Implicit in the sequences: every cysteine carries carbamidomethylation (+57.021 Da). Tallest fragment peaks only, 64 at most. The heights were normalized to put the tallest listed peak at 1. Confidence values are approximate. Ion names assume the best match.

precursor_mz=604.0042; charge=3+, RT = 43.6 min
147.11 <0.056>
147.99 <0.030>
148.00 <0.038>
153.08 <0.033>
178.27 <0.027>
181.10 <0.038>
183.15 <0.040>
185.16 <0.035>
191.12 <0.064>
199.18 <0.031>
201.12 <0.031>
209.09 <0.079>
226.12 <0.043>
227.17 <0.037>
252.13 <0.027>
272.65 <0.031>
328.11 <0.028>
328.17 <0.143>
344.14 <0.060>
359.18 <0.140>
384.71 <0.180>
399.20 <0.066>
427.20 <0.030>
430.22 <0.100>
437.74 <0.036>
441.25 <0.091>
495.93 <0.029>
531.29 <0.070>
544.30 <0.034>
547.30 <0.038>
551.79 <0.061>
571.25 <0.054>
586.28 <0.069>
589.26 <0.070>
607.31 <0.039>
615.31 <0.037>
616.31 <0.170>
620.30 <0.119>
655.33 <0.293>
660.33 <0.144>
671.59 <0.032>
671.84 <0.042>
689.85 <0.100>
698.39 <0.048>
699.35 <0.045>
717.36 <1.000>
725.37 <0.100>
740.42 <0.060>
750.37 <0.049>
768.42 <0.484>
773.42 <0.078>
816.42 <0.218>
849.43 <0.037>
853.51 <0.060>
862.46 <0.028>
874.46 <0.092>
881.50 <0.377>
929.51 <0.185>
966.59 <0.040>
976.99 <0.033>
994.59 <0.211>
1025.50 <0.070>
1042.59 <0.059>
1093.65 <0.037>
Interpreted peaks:
y1	147.11
y5	620.30
y6	717.36
y6++	359.18
y7	816.42
y8	929.51
y9	1042.59
b3	430.22
b5	655.33
b5++	328.17
b6	768.42
b6++	384.71
b7	881.50
b7++	441.25
b8	994.59
b9	1093.65
y6-H2O	699.35
a6	740.42
a7	853.51
a8	966.59
LI-CO internal	199.18
PQ internal	226.12
LI internal	227.17
PPNFD internal	571.25
Ranking: {"RLCPQLIIVPPNFDK": 0.99}
Mods: only the fixed ones; Molecular formula: C83H136N22O21S; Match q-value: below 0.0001; Observed mass: 1808.991 Da

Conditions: Species in the dataset: Homo sapiens and Mus musculus. PAC digest on HILIC beads (KingFisher) with trypsin; nanoLC on 25 cm Aurora C18 column, 70 min gradient; Orbitrap Fusion Lumos, DIA mode (45 windows). Sample conditions: genotype: JMJD5 catalytically dead mutant. The enzyme used for digestion was trypsin. The instrument in this experiment was Orbitrap Fusion Lumos; ions were fragmented by HCD.